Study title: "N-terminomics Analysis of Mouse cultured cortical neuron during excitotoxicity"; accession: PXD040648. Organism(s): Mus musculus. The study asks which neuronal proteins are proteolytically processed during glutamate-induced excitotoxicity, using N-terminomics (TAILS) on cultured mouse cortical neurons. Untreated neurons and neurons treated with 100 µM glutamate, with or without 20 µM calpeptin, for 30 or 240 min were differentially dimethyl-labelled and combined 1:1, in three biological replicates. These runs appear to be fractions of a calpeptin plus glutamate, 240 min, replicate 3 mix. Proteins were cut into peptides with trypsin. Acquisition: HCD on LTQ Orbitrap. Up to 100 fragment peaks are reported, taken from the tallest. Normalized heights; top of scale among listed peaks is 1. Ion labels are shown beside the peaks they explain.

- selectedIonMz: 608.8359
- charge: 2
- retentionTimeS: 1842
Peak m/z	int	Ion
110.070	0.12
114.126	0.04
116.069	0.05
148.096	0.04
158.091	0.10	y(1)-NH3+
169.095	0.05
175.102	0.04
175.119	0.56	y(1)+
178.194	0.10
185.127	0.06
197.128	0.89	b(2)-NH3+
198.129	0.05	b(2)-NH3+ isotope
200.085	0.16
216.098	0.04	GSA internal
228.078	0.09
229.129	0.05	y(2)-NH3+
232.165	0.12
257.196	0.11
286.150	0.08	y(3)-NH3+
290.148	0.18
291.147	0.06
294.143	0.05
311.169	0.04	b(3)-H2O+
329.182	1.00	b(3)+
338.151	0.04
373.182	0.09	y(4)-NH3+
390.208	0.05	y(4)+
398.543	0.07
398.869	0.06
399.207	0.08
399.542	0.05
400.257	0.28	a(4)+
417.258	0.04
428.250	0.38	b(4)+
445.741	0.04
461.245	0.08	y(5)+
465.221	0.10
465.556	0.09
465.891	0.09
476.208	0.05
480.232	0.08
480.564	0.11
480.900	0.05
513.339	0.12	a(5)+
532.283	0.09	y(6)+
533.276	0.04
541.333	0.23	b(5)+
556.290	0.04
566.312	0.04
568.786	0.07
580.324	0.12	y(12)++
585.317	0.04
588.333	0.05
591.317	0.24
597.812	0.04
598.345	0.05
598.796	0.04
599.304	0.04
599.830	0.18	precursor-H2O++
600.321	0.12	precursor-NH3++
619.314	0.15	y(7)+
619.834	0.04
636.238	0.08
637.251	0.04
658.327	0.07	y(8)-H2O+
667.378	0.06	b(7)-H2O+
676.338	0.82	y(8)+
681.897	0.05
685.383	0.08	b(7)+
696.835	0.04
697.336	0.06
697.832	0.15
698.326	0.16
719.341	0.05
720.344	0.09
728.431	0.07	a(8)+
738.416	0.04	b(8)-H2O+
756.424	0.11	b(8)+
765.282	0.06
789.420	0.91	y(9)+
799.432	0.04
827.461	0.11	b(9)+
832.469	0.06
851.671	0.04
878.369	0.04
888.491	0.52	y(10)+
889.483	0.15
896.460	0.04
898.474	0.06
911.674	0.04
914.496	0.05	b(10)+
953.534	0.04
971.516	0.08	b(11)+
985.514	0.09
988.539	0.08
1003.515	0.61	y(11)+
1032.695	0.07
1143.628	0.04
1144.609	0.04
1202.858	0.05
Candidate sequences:
  GK[Dimethyl]DVLGSAASGAR, fairly high, 90%
Mods: dimethylation on K2 | Calculated mass: 1215.6571 Da | Precursor mass error: +0.1 ppm | Share of listed intensity explained: 64% | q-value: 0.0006 | Source protein: Calcium-dependent secretion activator 1 (Cadps, Q80TJ1) | Residues: 20-32 | Organism: Mus musculus | Measured neutral mass: 1215.657 Da | Stretches of unproven order: none